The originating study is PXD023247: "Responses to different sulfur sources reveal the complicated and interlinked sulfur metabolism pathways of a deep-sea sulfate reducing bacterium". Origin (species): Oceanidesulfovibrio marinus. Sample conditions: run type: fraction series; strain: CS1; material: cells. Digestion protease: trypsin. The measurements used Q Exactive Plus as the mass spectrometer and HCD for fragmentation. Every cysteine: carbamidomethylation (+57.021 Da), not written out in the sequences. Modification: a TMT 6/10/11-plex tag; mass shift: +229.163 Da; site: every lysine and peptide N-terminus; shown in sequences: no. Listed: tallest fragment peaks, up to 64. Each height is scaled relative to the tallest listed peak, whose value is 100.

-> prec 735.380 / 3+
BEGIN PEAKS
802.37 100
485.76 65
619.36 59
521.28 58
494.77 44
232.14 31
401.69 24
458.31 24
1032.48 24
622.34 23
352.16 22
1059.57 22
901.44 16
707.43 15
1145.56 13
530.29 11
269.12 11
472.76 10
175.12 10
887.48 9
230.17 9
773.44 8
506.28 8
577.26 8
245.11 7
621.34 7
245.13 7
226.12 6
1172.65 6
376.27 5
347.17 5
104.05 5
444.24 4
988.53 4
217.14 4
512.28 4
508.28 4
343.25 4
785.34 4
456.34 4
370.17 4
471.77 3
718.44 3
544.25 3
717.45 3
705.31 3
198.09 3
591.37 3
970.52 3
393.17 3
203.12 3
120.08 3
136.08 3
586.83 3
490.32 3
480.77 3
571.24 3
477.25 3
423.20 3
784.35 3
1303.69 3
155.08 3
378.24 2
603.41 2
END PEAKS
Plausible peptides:
* EFLPGNTAIMVPQTEDGR, confident
Elemental formula: C93[13C]4H155N24[15N]O31S
Monoisotopic mass: 2203.1146 Da
Intensity explained: 54%
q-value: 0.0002
Observed mass: 2203.118 Da
Order not shown by the fragments: E1-F2, P4-G5, T14-E15
Fragment matches: 104.05 (Imm-M); 120.08 (Imm-F); 155.08 (internal PG); 175.12 (y1); 217.14 (internal IM-CO); 226.12 (internal PQ); 230.17 (tag ion); 232.14 (y2); 245.13 (internal IM); 269.12 (internal PGN); 347.17 (y3); 370.17 (internal PGNT); 393.17 (y7-NH3²⁺); 401.69 (y7²⁺); 506.28 (b2); 571.24 (internal PQTED); 577.26 (y5); 591.37 (a3); 619.36 (b3); 705.31 (y6); 773.44 (b5); 784.35 (y7-H2O); 785.34 (y7-NH3); 802.37 (y7); 887.48 (b6); 901.44 (y8); 970.52 (b7-H2O); 988.53 (b7); 1032.48 (y9); 1059.57 (b8); 1145.56 (y10); 1172.65 (b9); 1303.69 (b10)